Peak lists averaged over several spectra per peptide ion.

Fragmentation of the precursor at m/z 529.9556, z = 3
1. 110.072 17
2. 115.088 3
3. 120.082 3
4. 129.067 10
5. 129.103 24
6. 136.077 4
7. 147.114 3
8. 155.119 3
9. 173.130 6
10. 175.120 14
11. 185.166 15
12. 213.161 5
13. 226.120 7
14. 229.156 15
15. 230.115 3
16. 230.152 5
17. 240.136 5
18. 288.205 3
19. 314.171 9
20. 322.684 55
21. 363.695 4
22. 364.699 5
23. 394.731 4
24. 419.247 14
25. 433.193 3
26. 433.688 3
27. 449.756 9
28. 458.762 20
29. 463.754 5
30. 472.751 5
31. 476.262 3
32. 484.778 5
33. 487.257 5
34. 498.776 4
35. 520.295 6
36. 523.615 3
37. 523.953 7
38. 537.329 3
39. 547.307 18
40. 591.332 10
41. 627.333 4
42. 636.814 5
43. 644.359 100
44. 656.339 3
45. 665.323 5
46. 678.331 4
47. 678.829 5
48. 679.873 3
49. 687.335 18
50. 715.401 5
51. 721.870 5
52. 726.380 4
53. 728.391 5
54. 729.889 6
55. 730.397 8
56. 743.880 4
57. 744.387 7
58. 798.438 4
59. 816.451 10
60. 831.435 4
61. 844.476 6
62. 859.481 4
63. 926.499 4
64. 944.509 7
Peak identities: y1 at 175.120 | y2 at 288.205 | y3 at 419.247 | y4 at 547.307 | y5 at 644.359 | y5 2+ at 322.684 | y7 at 844.476 | b2 at 129.067 | b3 at 230.115 | b5 at 487.257 | b7 at 744.387 | b8 at 831.435 | b9 at 944.509 | y5-NH3 at 627.333 | y5-NH3 2+ at 314.171 | b7-H2O at 726.380 | b7-H2O 2+ at 363.695 | b9-H2O at 926.499 | b9-H2O 2+ at 463.754 | p-H2O 3+ at 523.953 | internal-PQ at 226.120 | internal-TK at 230.152
Best hit: GATKEKESLPQMLR (prob. 0.99)
PTMs: none
Theoretical neutral mass: 1586.8450 Da
Intensity explained: 51%
Protein: Glycerol-3-phosphate acyltransferase (plsB, P0A7A7)
Residues: 441-454

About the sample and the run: Sample species: Escherichia coli. Peptides were fragmented with HCD.